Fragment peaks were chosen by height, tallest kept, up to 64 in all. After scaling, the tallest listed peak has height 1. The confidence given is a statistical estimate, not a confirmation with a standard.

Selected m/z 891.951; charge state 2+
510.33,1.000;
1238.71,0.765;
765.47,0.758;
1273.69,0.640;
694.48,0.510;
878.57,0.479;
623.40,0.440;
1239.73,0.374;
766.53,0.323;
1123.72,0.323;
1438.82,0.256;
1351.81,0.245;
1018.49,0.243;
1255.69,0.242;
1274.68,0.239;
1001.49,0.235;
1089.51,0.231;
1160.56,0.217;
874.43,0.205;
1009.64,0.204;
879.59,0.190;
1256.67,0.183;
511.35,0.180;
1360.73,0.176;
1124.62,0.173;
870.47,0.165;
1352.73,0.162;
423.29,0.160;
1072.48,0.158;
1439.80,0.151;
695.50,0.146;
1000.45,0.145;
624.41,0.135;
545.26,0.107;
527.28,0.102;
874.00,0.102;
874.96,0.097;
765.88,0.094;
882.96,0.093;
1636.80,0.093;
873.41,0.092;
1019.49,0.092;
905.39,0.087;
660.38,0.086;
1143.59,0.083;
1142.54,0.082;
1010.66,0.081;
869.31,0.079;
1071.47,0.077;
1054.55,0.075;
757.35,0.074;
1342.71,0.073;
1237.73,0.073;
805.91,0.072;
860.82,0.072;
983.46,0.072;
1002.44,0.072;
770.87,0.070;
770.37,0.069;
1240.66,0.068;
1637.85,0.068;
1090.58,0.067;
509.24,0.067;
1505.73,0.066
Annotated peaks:
- y3 +YIK, 423.29
- y4 +S, 510.33
- y5 +L, 623.40
- y6 +A, 694.48
- y7 +A, 765.47
- y8 +I, 878.57
- y9 +M, 1009.64
- y10 +N, 1123.72
- y11 +D, 1238.71
- y12 +L, 1351.81
- y13 +S, 1438.82
- y14 2+ +T, 770.37
- y15 2+ +A, 805.91
- b6, 545.26
- b7 +D, 660.38
- b9 +NM, 905.39
- b10 +I, 1018.49
- b11 +A, 1089.51
- b12 +A, 1160.56
- b13 +L, 1273.69
- b14 +S, 1360.73
- b16 +YI, 1636.80
- b6-H2O, 527.28
- b8-NH3, 757.35
- b10-H2O, 1000.45
- b10-NH3, 1001.49
- b11-H2O, 1071.47
- b11-NH3, 1072.48
- b12-H2O, 1142.54
- b12-NH3, 1143.59
- b13-H2O, 1255.69
- b14-H2O, 1342.71
- b15-H2O, 1505.73
- parent-H2O 2+, 882.96
- y4 isotope, 511.35
- y5 isotope, 624.41
- y6 isotope, 695.50
- y8 isotope, 879.59
- b10-NH3 isotope, 1002.44
- y9 isotope, 1010.66
- b10 isotope, 1019.49
- b11 isotope, 1090.58
- y10 isotope, 1124.62
- y11 isotope, 1239.73
- b13 isotope, 1274.68
- y12 isotope, 1352.73
- y13 isotope, 1439.80
- b16 isotope, 1637.85
Match: GDATSLDNMIAALSYIK, probability 99%
Formula: C77H127N19O27S; Backbone bonds with an ion: 14 of 16; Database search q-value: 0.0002; Organism: Bifidobacterium longum; Residues whose order the peaks leave open: G1-D2, Y15-I16

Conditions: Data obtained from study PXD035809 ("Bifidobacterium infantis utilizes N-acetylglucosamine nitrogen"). The study's record names Bifidobacterium longum subsp. infantis and Bifidobacterium longum subsp. infantis ATCC 15697 = JCM 1222 = DSM 20088. The sample: strain: ATCC 15697 (UMA 272); material: cells; medium: modified MRS with L-cysteine 0.03% only; time: mid-exponential phase. Enzymatic digestion was performed using trypsin. The instrument was Orbitrap Fusion. Low-resolution MS/MS; allow 0.5 m/z on fragment masses.